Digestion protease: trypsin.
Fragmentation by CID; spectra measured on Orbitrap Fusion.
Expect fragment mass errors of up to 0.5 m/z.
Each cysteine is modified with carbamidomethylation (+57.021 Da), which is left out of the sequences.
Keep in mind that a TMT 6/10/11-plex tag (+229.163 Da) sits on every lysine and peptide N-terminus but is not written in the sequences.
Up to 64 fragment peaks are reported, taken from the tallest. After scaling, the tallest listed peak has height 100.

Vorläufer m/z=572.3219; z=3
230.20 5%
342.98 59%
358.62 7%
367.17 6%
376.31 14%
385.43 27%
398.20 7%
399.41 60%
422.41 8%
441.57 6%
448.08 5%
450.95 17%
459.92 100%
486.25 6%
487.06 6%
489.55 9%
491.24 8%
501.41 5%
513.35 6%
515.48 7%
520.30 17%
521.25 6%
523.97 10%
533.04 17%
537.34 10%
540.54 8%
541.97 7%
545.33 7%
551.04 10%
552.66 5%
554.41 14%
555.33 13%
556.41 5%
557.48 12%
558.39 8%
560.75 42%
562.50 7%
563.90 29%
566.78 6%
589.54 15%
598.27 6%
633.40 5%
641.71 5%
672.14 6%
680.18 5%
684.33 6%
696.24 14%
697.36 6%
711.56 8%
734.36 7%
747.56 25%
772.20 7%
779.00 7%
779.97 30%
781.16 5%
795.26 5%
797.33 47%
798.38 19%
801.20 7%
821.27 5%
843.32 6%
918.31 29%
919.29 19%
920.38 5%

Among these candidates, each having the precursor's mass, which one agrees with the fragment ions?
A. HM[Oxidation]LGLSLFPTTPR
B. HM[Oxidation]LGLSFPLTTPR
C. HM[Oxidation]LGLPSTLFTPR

Final answer: C, HM[Oxidation]LGLPSTLFTPR. Ion types: b and y; matched: 8 for A, 8 for B and 16 for C.

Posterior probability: 99%
Marked peaks:
| m/z | ion |
|---|---|
| 459.92 | y8²⁺ |
| 399.41 | b5²⁺ |
| 342.98 | b4²⁺ |
| 797.33 | b5 |
| 918.31 | y8 |
| 798.38 | b5+i |
| 919.29 | y8+i |
| 520.30 | y4 |
| 491.24 | b7²⁺ |
| 734.36 | y6 |
| 598.27 | b9²⁺ |
| 367.17 | b1 |
| 684.33 | b4 |
| 486.25 | a2 |
| 521.25 | y4+i |
| 821.27 | y7 |
| 633.40 | y5 |